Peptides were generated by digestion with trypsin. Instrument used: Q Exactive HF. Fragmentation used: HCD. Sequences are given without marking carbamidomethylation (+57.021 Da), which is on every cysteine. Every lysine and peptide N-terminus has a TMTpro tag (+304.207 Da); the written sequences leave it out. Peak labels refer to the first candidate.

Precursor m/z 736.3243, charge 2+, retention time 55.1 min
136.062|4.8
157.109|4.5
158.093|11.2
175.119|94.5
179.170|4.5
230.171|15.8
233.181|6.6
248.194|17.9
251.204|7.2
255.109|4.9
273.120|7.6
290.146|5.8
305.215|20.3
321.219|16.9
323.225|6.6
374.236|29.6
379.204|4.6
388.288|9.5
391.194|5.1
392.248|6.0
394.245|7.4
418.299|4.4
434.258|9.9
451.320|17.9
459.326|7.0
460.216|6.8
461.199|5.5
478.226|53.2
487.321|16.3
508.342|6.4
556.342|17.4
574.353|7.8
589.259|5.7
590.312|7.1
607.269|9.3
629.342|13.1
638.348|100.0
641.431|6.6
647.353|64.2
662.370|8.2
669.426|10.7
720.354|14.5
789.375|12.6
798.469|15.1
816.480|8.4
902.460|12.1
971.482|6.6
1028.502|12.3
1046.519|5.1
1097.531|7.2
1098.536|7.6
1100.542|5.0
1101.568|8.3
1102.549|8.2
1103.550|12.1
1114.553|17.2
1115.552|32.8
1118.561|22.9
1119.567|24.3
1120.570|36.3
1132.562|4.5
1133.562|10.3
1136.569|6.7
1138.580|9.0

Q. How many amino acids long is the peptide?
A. Its length is 9 residues.

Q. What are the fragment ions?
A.
y1 175.119
y4 478.226
tag ion 305.215
b2-H3PO4 487.321
y6 720.354
y7-H3PO4 789.375
y8-H3PO4 902.460
y1-NH3 158.093
y5 607.269
y2-NH3 273.120
y4-H2O 460.216
y2 290.146
y5-H2O 589.259
y4-NH3 461.199
y3 391.194
y1-H2O 157.109

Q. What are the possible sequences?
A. S[Phospho]LS[Phospho]LESTDR
Est. probability: 85%
Competing matches: S[Phospho]LSLES[Phospho]TDR (confidence 10%)

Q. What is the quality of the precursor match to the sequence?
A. The expected m/z is 736.3237, making the error +0.8 ppm.

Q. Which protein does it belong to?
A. Serine/threonine-protein kinase MRCK alpha (Cdc42bpa, Q3UU96), residues 1706 to 1714.

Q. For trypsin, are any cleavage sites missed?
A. Missed cleavages: none.

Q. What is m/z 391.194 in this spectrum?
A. Peak at m/z 391.194, assigned y3: the last 3 residues (TDR), charge 1+.